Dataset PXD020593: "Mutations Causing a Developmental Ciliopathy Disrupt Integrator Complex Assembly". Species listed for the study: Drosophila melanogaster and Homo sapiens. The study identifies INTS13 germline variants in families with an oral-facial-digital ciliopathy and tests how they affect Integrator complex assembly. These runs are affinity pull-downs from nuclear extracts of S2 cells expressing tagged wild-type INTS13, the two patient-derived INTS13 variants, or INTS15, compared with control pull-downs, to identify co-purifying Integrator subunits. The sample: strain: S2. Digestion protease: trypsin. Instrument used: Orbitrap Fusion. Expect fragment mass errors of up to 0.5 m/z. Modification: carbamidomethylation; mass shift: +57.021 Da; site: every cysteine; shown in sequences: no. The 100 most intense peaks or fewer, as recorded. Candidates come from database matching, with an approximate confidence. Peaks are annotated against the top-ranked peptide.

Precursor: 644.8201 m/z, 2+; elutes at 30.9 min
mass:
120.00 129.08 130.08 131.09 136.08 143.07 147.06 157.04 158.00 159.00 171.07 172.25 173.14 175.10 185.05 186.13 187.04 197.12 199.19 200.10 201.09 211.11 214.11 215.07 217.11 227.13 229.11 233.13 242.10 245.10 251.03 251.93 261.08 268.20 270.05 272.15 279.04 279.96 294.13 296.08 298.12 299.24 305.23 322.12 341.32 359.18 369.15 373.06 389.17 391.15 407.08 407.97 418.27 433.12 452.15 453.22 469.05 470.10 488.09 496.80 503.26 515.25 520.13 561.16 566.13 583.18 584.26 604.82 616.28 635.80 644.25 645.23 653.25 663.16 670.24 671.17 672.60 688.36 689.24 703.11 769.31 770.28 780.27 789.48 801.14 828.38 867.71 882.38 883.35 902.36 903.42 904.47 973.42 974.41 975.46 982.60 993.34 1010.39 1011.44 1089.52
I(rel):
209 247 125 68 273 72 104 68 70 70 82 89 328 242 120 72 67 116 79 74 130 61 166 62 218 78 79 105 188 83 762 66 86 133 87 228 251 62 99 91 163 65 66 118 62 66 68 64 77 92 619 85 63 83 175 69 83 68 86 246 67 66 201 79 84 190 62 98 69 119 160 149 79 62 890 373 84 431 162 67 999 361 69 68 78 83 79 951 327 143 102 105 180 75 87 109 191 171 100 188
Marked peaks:
175.10	y1 +R
322.12	y2 +F
469.05	y3 +F
583.18	y4 +N
670.24	y5 +S
769.31	y6 +V
882.38	y7 +L
1010.39	y8 +Q
279.04	b2 +DY
407.08	b3 +Q
520.13	b4 +L
157.04	y1-H2O
158.00	y1-NH3
452.15	y3-NH3
653.25	y5-NH3
261.08	b2-H2O
389.17	b3-H2O
503.26	b4-NH3
251.03	a2
635.80	precursor-H2O++
120.00	immonium F
136.08	immonium Y
407.97	b3 iso1
453.22	y3-NH3 iso1
584.26	y4 iso1
671.17	y5 iso1
770.28	y6 iso1
883.35	y7 iso1
1011.44	y8 iso1
Top hit: DYQLVSNFFR
Conf.: confident
Next best: -
Mods: none
Precursor error: +0.7 ppm
Species: Drosophila melanogaster
Measured neutral mass: 1287.626 Da